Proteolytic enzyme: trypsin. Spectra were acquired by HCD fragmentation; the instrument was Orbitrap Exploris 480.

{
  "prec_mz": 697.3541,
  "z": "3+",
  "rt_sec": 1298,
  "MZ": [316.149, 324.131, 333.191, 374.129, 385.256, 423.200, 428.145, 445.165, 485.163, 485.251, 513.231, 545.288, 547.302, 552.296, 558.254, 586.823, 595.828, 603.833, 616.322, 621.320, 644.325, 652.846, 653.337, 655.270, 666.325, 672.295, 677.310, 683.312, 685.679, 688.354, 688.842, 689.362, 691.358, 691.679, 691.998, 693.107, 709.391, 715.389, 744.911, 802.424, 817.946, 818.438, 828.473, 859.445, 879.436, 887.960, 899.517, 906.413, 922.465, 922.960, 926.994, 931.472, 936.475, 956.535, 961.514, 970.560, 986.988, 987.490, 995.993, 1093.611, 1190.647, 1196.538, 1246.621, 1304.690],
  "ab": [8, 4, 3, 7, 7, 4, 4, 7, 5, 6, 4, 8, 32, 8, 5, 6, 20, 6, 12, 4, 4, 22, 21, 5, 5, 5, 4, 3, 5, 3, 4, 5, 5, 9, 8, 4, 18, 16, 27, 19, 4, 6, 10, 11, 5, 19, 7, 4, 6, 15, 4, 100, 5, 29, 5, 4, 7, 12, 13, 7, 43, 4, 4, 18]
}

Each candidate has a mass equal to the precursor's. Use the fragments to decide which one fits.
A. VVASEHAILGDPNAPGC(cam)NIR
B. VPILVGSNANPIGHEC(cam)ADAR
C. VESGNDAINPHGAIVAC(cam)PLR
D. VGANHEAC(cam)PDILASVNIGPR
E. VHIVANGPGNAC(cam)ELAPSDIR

Candidate C, VESGNDAINPHGAIVAC(cam)PLR.

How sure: confident, 99%
Assignments:
* 385.256 = y3 +PLR
* 545.288 = y4 +C(cam)
* 616.322 = y5 +A
* 715.389 = y6 +V
* 828.473 = y7 +I
* 899.517 = y8 +A
* 956.535 = y9 +G
* 547.302 = y10 2+ +H
* 1190.647 = y11 +P
* 595.828 = y11 2+
* 1304.690 = y12 +N
* 652.846 = y12 2+
* 709.391 = y13 2+ +I
* 744.911 = y14 2+ +A
* 802.424 = y15 2+ +D
* 859.445 = y16 2+ +N
* 887.960 = y17 2+ +G
* 931.472 = y18 2+ +S
* 621.320 = y18 3+
* 995.993 = y19 2+ +E
* 316.149 = b3 +VES
* 879.436 = y17-NH3 2+
* 922.465 = y18-H2O 2+
* 922.960 = y18-NH3 2+
* 986.988 = y19-H2O 2+
* 987.490 = y19-NH3 2+
* 655.270 = b7-H2O
* 691.358 = parent-H2O 3+
* 691.679 = parent-NH3 3+
* 374.129 = int SGND